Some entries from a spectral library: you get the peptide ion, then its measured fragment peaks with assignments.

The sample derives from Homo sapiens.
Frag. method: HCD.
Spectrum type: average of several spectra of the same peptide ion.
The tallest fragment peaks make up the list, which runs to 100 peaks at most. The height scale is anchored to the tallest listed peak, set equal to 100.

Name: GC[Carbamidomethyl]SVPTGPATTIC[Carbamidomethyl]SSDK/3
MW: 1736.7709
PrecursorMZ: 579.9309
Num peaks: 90
101.071 12
105.033 10
115.086 2
116.016 2
127.086 16 GP-CO internal
129.102 16 y1-H2O
130.086 7 y1-NH3
133.042 20 immonium C(cam)
136.075 7
141.102 16 PA-CO internal
147.112 13 y1
155.081 10 GP internal
157.097 3
159.112 25 SV-CO internal
169.096 12 PA internal
171.112 25 PT-CO internal
175.107 3 TT-CO internal
175.118 15
181.096 8 PT-H2O internal
184.006 2
185.092 6 TT-H2O internal
187.108 11 SV internal
187.144 8
190.064 13 a2
196.071 43
199.107 24 PT internal
201.032 23
203.102 3 TT internal
214.082 34
218.059 46 b2
226.118 11 GPA internal
238.118 26 PTG-H2O internal
248.070 5 C[Carbamidomethyl]S internal
252.134 4 PAT-H2O internal
256.129 28 PTG internal
262.139 10 y2
267.145 4
270.144 4 PAT internal
287.081 76 b3-H2O
295.140 4
305.091 30 b3
309.155 6
327.166 6 TGPA internal
349.172 15 y3
355.163 3 y6++
358.154 13
368.138 3
376.165 10 a4
386.149 42 b4-H2O
396.224 5
404.160 8 b4
406.209 8
410.203 3
424.219 20 PTGPA internal
436.204 30 y4
450.129 8 C[Carbamidomethyl]SSD internal
507.256 15
525.267 8 PTGPAT internal
531.250 14 y10-H2O++
540.255 17 y10++
550.262 3
550.756 6
551.258 7
559.761 12 y11-H2O++
568.766 6 y11++
578.224 4 y5-H2O
590.293 7
596.234 100 y5
602.270 5
608.304 11
631.286 5 a7
641.271 17 b7-H2O
649.806 16
658.811 28 y13-H2O++
659.280 8 b7
667.817 45 y13++
709.318 64 y6
810.366 74 y7
875.397 8
893.401 6 y8-H2O
911.413 84 y8
964.439 7 y9-H2O
982.450 32 y9
1061.493 9 y10-H2O
1079.503 22 y10
1100.503 4
1118.514 16 y11-H2O
1136.525 39 y11
1219.561 8 y12-H2O
1237.573 17 y12
Match probability: 99%